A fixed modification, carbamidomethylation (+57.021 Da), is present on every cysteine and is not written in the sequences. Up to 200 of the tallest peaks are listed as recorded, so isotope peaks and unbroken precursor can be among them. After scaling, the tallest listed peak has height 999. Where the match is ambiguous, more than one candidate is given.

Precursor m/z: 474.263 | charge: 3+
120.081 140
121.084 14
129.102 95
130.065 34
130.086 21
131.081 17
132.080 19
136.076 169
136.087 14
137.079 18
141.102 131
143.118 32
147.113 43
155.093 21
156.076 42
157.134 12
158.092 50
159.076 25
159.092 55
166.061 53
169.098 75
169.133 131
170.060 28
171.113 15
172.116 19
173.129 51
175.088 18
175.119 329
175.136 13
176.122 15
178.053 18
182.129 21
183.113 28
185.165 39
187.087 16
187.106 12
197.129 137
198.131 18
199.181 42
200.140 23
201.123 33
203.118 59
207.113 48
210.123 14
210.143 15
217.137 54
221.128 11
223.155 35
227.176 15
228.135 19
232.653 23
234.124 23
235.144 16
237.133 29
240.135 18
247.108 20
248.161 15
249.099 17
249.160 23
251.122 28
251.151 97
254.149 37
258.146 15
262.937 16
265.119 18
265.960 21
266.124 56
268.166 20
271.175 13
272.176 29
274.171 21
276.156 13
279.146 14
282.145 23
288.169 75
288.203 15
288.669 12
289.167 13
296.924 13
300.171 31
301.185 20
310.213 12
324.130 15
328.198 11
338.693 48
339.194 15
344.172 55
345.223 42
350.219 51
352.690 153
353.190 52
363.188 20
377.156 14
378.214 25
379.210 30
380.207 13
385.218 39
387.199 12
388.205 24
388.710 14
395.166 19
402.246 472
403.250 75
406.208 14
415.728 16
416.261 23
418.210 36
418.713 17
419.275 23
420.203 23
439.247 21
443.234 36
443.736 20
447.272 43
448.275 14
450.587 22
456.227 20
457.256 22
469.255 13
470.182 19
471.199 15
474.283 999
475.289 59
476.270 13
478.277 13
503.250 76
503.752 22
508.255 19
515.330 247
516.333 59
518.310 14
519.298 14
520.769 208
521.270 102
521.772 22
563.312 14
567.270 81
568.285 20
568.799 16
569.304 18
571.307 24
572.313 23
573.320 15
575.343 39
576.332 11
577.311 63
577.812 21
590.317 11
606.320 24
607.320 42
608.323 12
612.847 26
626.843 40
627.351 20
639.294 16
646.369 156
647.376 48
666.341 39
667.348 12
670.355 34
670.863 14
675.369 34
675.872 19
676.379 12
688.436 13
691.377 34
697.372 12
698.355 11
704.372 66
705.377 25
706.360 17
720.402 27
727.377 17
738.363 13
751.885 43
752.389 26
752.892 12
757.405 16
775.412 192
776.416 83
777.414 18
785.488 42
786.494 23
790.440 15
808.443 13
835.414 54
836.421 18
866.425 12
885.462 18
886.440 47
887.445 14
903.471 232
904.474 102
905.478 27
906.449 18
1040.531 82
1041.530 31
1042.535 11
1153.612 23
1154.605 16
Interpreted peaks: 175.119 is y1, 288.203 is y2, 345.223 is y3, 402.246 is y4, 515.330 is y5, 903.471 is y8, 1040.531 is y9, 520.769 is y9 2+, 1153.612 is y10, 577.311 is y10 2+, 626.843 is y11 2+, 675.369 is y12 2+, 450.587 is y12 3+, 169.098 is b2, 268.166 is b3, 518.310 is b5, 646.369 is b6, 775.412 is b7, 388.205 is b7 2+, 906.449 is b8, 158.092 is y1-NH3, 271.175 is y2-NH3, 328.198 is y3-NH3, 385.218 is y4-NH3, 885.462 is y8-H2O, 886.440 is y8-NH3, 443.234 is y8-H2O 2+, 568.799 is y10-NH3 2+, 757.405 is b7-H2O, 141.102 is a2, 143.118 is internal IG-CO, 169.133 is internal PV-CO, 171.113 is internal IG, 197.129 is internal PV, 223.155 is internal IH-CO, 228.135 is internal IGG, 251.151 is internal IH, 266.124 is internal HQ, 310.213 is internal PVI, 350.219 is internal VIH, 377.156 is internal HQE-H2O, 379.210 is internal IHQ, 395.166 is internal HQE, 447.272 is internal PVIH, 478.277 is internal VIHQ, 508.255 is internal IHQE, 704.372 is internal PVIHQE, 176.122 is y1 isotope, 198.131 is internal PV isotope, 388.710 is b7 2+ isotope, 403.250 is y4 isotope, 443.736 is y8-H2O 2+ isotope, 448.275 is internal PVIH isotope, 516.333 is y5 isotope, 521.270 is y9 2+ isotope, 521.772 is y9 2+ 2nd isotope, 569.304 is y10-NH3 2+ isotope, 577.812 is y10 2+ isotope, 647.376 is b6 isotope, 675.872 is y12 2+ isotope, 676.379 is y12 2+ 2nd isotope, 705.377 is internal PVIHQE isotope, 776.416 is b7 isotope, 777.414 is b7 2nd isotope, 887.445 is y8-NH3 isotope, 904.474 is y8 isotope, 905.478 is y8 2nd isotope, 1041.530 is y9 isotope, 1042.535 is y9 2nd isotope, 1154.605 is y10 isotope
Call: APVIHQEMIGGLR
Chance of being right: 0.99
Theoretical neutral mass: 1419.7657 Da
Intensity explained: 48%
Bond coverage: 12 of 12
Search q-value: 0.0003
Species: Homo sapiens
Measured neutral mass: 1419.767 Da
Peptide ends: one end was not made by the enzyme

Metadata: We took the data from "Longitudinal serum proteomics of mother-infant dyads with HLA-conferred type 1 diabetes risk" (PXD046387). Sample species: Homo sapiens. Recorded for this sample: material: cord blood serum; clinical group: HLA-conferred type 1 diabetes risk; time: birth. Digestion: trypsin. Fragmentation by HCD; spectra measured on Q Exactive HF.